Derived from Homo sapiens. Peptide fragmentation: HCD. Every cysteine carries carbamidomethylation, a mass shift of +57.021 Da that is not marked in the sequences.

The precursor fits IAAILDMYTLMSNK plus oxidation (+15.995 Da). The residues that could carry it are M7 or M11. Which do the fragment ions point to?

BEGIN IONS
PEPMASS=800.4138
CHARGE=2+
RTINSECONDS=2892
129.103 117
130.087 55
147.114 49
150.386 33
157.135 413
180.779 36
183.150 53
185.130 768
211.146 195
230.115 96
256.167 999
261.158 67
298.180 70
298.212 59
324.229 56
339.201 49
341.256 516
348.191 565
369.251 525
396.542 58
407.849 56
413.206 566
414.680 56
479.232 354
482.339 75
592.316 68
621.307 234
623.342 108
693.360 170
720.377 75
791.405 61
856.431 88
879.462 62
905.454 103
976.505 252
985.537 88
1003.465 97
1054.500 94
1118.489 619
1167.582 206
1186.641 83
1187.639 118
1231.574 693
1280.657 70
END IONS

Assigned site M7: IAAILDM[Oxidation]YTLMSNK. The ion evidence from y4 at 479.232, y6 at 693.360 and y7 at 856.431 matches a modified M7 and not a modification on M11.

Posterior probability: 99%
Peak annotations: 256.167 [b3], 185.130 [b2], 1231.574 [y10], 1118.489 [y9], 348.191 [y3], 369.251 [b4], 341.256 [a4], 157.135 [a2], 479.232 [y4], 1167.582 [y10-CH4SO], 693.360 [y6], 129.103 [y1-H2O], 1003.465 [y8], 1054.500 [y9-CH4SO], 856.431 [y7], 482.339 [b5], 1280.657 [y11-CH4SO], 592.316 [y5], 261.158 [y2], 791.405 [prec-H2O^2], 298.212 [AIL internal], 130.087 [y1-NH3], 147.114 [y1]